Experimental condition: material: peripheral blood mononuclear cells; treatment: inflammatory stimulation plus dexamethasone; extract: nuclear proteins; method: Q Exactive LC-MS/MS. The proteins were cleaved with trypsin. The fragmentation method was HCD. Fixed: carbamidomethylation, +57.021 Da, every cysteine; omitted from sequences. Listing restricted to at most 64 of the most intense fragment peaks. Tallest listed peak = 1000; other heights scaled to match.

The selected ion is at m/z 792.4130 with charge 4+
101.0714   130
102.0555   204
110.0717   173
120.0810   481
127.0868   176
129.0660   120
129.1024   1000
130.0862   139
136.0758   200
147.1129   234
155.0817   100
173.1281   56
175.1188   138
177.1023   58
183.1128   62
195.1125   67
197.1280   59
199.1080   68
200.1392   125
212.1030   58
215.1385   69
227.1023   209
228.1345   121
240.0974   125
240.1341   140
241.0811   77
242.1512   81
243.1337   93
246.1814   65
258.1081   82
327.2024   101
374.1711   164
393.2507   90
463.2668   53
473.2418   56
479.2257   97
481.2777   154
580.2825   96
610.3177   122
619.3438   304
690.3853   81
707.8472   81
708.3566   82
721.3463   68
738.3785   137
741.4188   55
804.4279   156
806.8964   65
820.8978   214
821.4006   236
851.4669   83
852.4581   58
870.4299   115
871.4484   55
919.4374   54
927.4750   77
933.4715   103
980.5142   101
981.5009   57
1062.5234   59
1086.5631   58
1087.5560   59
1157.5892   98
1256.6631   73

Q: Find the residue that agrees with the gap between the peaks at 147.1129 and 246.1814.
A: A residue mass of 99.0684, that of valine (V), matches the observed gap of 99.0685.

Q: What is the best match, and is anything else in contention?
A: [Gln->pyro-Glu]-QQKLEQLELEKQKLQEEQENAPEFVK - 99%

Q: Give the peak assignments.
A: 147.1129 is y1 | 246.1814 is y2 | 393.2507 is y3 | 197.1280 is y3++ | 619.3438 is y5 | 690.3853 is y6 | 804.4279 is y7 | 933.4715 is y8 | 240.0974 is b2 | 481.2777 is b4 | 610.3177 is b5 | 738.3785 is b6 | 851.4669 is b7 | 980.5142 is b8 | 129.1024 is y1-H2O | 130.0862 is y1-NH3 | 463.2668 is b4-H2O | 721.3463 is b6-NH3 | 212.1030 is a2 | 374.1711 is internal-PEF | 473.2418 is internal-PEFV | 101.0714 is imm. Q | 102.0555 is imm. E | 120.0810 is imm. F

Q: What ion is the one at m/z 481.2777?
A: mz=481.2777; ion=b4; description=the first 4 residues (QQKL), charge 1+

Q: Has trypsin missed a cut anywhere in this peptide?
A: Missed sites: 3, after K3, K11 and K13.

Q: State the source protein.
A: Protein FAM107B (FAM107B, Q9H098), residues 88 to 113.